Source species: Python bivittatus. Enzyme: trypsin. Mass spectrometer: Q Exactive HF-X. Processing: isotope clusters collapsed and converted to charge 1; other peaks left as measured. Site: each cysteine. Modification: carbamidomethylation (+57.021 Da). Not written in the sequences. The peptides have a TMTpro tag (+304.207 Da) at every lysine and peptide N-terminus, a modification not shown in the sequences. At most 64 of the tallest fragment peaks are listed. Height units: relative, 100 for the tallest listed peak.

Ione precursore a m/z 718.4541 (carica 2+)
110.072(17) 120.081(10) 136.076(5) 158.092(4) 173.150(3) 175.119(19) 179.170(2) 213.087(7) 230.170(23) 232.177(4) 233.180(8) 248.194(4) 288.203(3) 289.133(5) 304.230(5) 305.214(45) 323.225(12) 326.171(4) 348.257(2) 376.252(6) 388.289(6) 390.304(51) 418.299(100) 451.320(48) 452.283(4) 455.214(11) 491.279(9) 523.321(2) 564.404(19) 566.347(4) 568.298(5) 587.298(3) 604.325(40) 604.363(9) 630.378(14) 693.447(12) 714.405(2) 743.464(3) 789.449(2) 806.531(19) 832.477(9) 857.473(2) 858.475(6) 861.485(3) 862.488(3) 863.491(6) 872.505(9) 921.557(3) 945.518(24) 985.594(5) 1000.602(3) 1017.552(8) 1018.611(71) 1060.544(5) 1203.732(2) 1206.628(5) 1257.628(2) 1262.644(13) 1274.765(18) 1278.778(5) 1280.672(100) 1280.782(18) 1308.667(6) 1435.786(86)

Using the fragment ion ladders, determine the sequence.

The 2+ precursor at m/z 718.4541 corresponds to a neutral mass of 1434.894 Da.

y ladder as read from the C-terminus, with water plus a proton (19.018) as the base:
y1 451.320: +432.302 = K(+304.21)
y2 564.404: +113.084 = L/I
y3 693.447: +129.043 = E
y4 806.531: +113.084 = L/I
y5 921.557: +115.026 = D
y6 1018.611: +97.054 = P
Spacing between the final y ion and MH+: 417.29 = L/I with the terminal +304.21

b series | from N-terminus | start H+ (1.007):
b1 418.299: +417.292 = L/I with the terminal +304.21
b3 630.378: +212.079 = a gap (could be D + P, in either order)
b4 743.464: +113.086 = L/I
b5 872.505: +129.041 = E
b6 985.594: +113.089 = L/I
Gap from the last b ion to MH+ - H2O: 432.30 = K(+304.21)

Matched peptide: IPDIEIK. Calculated mass: 1434.894 Da. The ladders do not distinguish L from I.

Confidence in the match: 0.90
Alternatives: IPDIELK (prob. 0.10)
Peak annotations (best match): 418.30 b1+; 1018.61 y6+; 390.30 a1+; 451.32 y1+; 305.21 intact tag; 564.40 y2+; 806.53 y4+; 630.38 b3+; 693.45 y3+; 455.21 int PDIE; 872.51 b5+; 568.30 int PDIEI; 985.59 b6+; 326.17 int PDI; 743.46 b4+; 1000.60 y6-H2O+; 921.56 y5+